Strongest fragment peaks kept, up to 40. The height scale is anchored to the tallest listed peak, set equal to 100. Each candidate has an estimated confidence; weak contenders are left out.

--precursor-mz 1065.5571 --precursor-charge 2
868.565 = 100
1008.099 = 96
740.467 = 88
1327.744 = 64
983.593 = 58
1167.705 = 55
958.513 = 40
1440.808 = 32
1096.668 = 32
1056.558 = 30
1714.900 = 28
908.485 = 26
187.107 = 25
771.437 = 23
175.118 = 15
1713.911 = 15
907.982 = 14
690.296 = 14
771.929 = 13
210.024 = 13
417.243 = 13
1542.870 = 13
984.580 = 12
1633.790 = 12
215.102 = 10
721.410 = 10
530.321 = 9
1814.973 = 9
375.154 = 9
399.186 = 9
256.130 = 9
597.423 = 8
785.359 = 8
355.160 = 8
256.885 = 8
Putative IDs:
1) DVTTGDTLC[Carbamidomethyl]AIDKPIILER, very strong, 99%
Molecular formula: C91H156N24O32S
Theoretical neutral mass: 2129.1038 Da
Precursor mass error: -2.0 ppm
Share of listed intensity explained: 77%
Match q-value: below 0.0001
Protein match: Elongation factor G 2 (fusB, Q9I244)
Protein positions: 391-409
Neutral mass: 2129.100 Da
Labelled peaks:
868.565 = 100 (y7)
1008.099 = 96 (n/a)
740.467 = 88 (y6)
1327.744 = 64 (y11)
983.593 = 58 (y8)
1167.705 = 55 (y10)
958.513 = 40 (y17 2+)
1440.808 = 32 (y12)
1096.668 = 32 (y9)
1056.558 = 30 (prec-H2O 2+)
1714.900 = 28 (y15 isotope)
908.485 = 26 (y16 2+ isotope)
187.107 = 25 (a2)
771.437 = 23 (y13 2+)
175.118 = 15 (y1)
1713.911 = 15 (y15)
907.982 = 14 (y16 2+)
690.296 = 14 (b7)
771.929 = 13 (n/a)
210.024 = 13 (n/a)
417.243 = 13 (y3)
1542.870 = 13 (n/a)
984.580 = 12 (n/a)
1633.790 = 12 (n/a)
215.102 = 10 (b2)
721.410 = 10 (n/a)
530.321 = 9 (y4)
1814.973 = 9 (y16)
375.154 = 9 (n/a)
399.186 = 9 (b4-H2O)
256.130 = 9 (n/a)
597.423 = 8 (n/a)
785.359 = 8 (b8-H2O)
355.160 = 8 (n/a)
256.885 = 8 (n/a)

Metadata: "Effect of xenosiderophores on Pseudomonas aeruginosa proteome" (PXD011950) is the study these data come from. Material from Pseudomonas aeruginosa PAO1 was analysed. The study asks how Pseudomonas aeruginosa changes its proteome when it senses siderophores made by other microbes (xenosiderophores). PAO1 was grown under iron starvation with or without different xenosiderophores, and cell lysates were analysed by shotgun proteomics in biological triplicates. The sample: strain: PAO1; material: cell lysate; medium: iron-starvation medium. The proteins had been digested by trypsin. Analysis was carried out on Q Exactive.